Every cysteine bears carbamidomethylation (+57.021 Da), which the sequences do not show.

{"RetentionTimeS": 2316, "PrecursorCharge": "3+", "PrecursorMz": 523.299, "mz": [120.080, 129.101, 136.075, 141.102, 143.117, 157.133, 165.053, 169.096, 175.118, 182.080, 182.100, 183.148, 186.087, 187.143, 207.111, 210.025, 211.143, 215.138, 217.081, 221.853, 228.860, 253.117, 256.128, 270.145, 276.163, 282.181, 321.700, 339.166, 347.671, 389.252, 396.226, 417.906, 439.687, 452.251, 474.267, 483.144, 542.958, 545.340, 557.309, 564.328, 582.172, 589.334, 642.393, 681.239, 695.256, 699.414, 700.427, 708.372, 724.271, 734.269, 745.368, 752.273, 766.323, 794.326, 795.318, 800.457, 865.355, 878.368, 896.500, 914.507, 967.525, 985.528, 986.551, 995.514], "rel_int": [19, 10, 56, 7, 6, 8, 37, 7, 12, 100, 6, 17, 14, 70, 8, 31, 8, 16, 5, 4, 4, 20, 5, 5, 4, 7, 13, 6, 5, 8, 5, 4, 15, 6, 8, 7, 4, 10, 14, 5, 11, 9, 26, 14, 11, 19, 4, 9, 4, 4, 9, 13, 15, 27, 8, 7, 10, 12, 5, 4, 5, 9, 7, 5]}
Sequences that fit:
- TISAPIANTGPGVITR (0.99)
PTMs: none
Elemental formula: C68H118N20O22
Share of listed intensity explained: 29%
Bonds covered: 10 of 15
Measured neutral mass: 1566.875 Da
Marked peaks: 175.12 = y1 | 187.14 = a2 | 215.14 = b2 | 256.13 = internal-SAP | 276.16 = y2 | 282.18 = internal-API | 321.70 = y6++ | 389.25 = y3 | 396.23 = internal-PIAN | 452.25 = b5-H2O | 545.34 = y5 | 589.33 = y12-H2O++ | 642.39 = y6 | 699.41 = y7 | 800.46 = y8 | 896.50 = y9-H2O | 914.51 = y9 | 967.53 = y10-H2O | 985.53 = y10

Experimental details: The biological material was derived from Caenorhabditis elegans. Sample details: material: embryos; treatment: heat stress (26 °C); extract: GFP-Trap immunoprecipitation. The proteins had been digested by trypsin. MS instrument: Orbitrap Exploris 480 | fragmentation: HCD.